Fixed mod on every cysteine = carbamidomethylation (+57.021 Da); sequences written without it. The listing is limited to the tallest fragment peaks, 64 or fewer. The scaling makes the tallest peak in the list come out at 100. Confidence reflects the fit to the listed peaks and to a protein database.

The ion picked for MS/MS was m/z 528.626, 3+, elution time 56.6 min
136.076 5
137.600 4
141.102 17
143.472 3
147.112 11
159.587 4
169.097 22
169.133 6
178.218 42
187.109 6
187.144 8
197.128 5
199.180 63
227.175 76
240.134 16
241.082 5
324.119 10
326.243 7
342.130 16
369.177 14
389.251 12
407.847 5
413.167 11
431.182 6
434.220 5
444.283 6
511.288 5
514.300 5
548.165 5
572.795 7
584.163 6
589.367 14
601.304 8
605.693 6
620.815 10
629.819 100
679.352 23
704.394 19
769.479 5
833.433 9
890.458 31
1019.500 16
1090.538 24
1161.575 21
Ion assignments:
- y1, 147.112
- y2, 389.251
- y4, 589.367
- y5, 704.394
- y6, 833.433
- y7, 890.458
- y8, 1019.500
- y9, 1090.538
- y10, 1161.575
- y11(2+), 629.819
- y12(2+), 679.352
- b2, 227.175
- b3, 326.243
- y11-H2O(2+), 620.815
- a2, 199.180
- int(PA-CO), 141.102
- int(PA), 169.097
- int(VP-CO), 169.133
- int(VP), 197.128
- int(PAA), 240.134
- int(PAAE), 369.177
Candidate: LLVPAAEGEDSLK(+114.04)K 0.98
Modifications: a diglycine remnant of ubiquitin on K13 | Elemental formula: C69H118N18O24 | Monoisotopic mass: 1582.8566 Da | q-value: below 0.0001 | From protein: KH domain-containing RNA-binding protein QKI (QKI, Q96PU8) | Organism: Homo sapiens | Precursor neutral mass: 1582.856 Da

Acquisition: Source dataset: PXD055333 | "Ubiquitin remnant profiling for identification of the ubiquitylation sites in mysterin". This one is from Homo sapiens. Recorded for this sample: strain: HEK293T; material: cells; extract: K-ε-GG ubiquitin remnant peptide enrichment. Enzyme: trypsin. Spectra from Orbitrap Fusion Lumos, fragmentation method HCD.